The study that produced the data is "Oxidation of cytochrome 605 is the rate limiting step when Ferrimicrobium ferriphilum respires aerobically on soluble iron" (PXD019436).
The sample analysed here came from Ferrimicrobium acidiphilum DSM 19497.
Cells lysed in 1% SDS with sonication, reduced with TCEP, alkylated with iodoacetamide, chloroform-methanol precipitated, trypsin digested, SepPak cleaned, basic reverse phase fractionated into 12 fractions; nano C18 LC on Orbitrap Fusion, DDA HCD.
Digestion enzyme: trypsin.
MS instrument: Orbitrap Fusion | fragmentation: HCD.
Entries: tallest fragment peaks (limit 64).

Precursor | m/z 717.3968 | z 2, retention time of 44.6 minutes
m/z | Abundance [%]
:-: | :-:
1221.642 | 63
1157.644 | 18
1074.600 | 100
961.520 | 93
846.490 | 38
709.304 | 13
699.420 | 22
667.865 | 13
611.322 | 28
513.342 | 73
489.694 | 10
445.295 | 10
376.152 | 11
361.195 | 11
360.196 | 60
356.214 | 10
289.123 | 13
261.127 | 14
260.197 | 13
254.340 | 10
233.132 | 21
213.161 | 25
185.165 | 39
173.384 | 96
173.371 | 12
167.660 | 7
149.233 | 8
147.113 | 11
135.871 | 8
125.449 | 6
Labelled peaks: {"147.11": "y1", "185.17": "a2", "213.16": "b2", "233.13": "internal-IM(ox)-CO", "260.20": "y2", "261.13": "internal-IM(ox)", "360.20": "b3", "376.15": "internal-M(ox)ID", "513.34": "y5", "611.32": "y10++", "667.87": "y11++", "699.42": "y6", "846.49": "y7", "961.52": "y8", "1074.60": "y9", "1157.64": "y10-CH4SO", "1221.64": "y10"}
Top hit: VIM(ox)IDFWPGVIK - 0.99
Modifications: oxidation on M3; Error: +0.1 ppm; Bonds covered: 9 of 11; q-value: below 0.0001; Protein's organism: Ferrimicrobium acidiphilum; Precursor neutral mass: 1432.779 Da; Residues the ladder does not order: P8-V10